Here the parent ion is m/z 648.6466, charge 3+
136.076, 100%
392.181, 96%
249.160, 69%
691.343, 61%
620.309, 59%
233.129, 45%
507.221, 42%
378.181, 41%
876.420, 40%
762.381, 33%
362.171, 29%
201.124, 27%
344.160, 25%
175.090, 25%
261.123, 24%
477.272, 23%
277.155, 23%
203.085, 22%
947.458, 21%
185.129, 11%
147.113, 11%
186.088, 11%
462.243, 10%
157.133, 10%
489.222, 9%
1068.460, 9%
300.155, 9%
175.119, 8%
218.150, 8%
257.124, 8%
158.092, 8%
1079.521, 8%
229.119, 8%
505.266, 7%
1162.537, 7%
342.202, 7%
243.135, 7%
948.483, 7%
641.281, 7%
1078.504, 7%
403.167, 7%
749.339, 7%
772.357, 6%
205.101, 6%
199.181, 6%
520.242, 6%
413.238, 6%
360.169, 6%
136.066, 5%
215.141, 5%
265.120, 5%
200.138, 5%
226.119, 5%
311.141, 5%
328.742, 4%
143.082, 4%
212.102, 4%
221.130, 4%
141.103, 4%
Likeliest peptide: LYDIPYTMANAALEC[+57.0215]AK
Reliability: very strong, 99%
Precursor mass error: +0.6 ppm
From protein: Orotidine 5'-phosphate decarboxylase (pyrF, P56155)
Taxon: Helicobacter pylori
Order taken from the database: L1-Y2, P5-T7
Interpreted peaks:
136.076  immonium Y
392.181  b(3)
249.160  a(2)
691.343  y(6)
620.309  y(5)
233.129  int. PY-CO
507.221  y(4)
378.181  y(3)
876.420  y(8)
762.381  y(7)
362.171  int. PYT
201.124  y(2)-NH3
344.160  int. PYT-H2O
175.090  int. MA-CO
261.123  int. PY
477.272  a(4)
277.155  b(2)
203.085  int. MA
947.458  y(9)
185.129  int. AL
147.113  y(1)
186.088  int. AN
157.133  int. AL-CO
218.150  y(2)
257.124  int. ANA
158.092  int. AN-CO
1079.521  y(10)+i
229.119  int. DI
505.266  b(4)
243.135  int. LE
1078.504  y(10)
403.167  int. LEC[+57.0215]
360.169  y(3)-H2O
215.141  int. LE-CO
265.120  int. YT
200.138  y(2)-H2O
143.082  int. AA

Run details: Sample details: organism: Helicobacter pylori. The proteins had been digested by trypsin.